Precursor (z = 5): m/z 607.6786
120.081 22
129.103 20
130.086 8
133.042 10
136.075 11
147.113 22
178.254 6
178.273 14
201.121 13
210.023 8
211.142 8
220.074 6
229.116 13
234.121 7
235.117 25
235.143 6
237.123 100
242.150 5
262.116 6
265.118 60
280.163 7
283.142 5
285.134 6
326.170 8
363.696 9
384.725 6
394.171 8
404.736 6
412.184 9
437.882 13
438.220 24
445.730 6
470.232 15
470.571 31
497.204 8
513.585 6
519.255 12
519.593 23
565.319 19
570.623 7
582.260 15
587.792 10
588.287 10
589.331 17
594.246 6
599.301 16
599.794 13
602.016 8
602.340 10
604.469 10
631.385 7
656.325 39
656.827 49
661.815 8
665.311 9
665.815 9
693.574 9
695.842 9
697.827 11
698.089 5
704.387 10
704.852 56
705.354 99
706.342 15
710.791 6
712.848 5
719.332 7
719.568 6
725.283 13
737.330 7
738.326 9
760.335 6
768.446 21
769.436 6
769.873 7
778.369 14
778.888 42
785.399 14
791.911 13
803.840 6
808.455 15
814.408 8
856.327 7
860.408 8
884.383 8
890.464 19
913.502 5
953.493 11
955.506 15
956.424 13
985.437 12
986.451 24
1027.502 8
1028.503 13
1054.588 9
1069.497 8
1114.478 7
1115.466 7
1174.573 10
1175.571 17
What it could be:
1. C(+57.02)SEAFVREPSKHSVGELQHMMAEC(+57.02)SK, probability 0.90
Elemental formula: C125H200N38O42S4
Mass error: +0.0 ppm
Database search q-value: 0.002
Protein match: Carnitine O-palmitoyltransferase 2, mitochondrial (Cpt2, P52825)
Residues: 512-537
Protein's organism: Mus musculus
Observed mass: 3033.357 Da
Order taken from the database: C1-S10, K11-H12, G15-E16, L17-Q18, C24-S25
Peak labels: [(120.081, "Imm-F"), (129.103, "y1-18"), (130.086, "y1-17"), (133.042, "a1"), (147.113, "y1"), (220.074, "a2"), (262.116, "y4^2"), (394.171, "y3"), (412.184, "y10^3"), (497.204, "y8^2"), (582.260, "b10^2"), (594.246, "y5"), (710.791, "y12^2"), (725.283, "y6"), (760.335, "y13^2"), (803.840, "y14^2"), (856.327, "y7")]

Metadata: Material from Mus musculus was analysed. Sample details: material: kidney; time: adult; extract: 80S ribosome (monosome) proteins. Protease: trypsin. These are HCD spectra acquired on Orbitrap Fusion Lumos.